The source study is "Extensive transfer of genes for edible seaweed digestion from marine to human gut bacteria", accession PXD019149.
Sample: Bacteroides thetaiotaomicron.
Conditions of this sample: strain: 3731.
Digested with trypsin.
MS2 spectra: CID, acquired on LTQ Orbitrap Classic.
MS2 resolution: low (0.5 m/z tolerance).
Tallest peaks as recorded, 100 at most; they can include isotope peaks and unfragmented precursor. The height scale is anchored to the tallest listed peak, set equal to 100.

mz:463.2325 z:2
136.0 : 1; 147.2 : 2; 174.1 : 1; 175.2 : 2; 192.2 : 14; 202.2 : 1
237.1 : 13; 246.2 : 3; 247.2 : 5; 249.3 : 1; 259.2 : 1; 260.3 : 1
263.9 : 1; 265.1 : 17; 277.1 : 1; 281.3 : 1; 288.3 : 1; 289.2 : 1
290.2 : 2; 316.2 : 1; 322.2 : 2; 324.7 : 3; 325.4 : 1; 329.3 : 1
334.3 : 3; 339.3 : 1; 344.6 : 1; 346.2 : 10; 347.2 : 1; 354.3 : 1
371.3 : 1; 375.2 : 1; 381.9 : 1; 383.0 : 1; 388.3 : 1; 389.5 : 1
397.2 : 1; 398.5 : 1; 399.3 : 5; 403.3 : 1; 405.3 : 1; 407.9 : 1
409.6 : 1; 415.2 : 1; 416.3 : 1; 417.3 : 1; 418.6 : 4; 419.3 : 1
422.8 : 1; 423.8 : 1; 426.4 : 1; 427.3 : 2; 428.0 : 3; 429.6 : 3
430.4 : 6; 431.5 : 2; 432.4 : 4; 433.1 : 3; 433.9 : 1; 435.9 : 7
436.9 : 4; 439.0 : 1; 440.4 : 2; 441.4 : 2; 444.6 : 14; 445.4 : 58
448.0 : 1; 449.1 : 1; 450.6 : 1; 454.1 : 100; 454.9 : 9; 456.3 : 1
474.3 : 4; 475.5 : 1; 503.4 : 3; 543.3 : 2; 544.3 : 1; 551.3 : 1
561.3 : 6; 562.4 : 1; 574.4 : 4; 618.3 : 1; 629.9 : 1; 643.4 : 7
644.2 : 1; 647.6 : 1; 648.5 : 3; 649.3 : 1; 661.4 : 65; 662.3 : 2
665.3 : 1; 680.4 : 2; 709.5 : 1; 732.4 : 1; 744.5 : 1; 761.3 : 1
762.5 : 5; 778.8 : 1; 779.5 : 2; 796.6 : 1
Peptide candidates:
- YTSAQEVK: 99%
Precursor error: -5.2 ppm
Order taken from the database: Y1-T2, Q5-E6
Peak assignments: a2 237.1; y2 246.2; b2-H2O 247.2; b2 265.1; b3-H2O 334.3; precursor-H2O²⁺ 454.1; y4 503.4; y5 574.4; y6-H2O 643.4; y6-H2O iso1 644.2; y6 661.4; b6 680.4; b7 779.5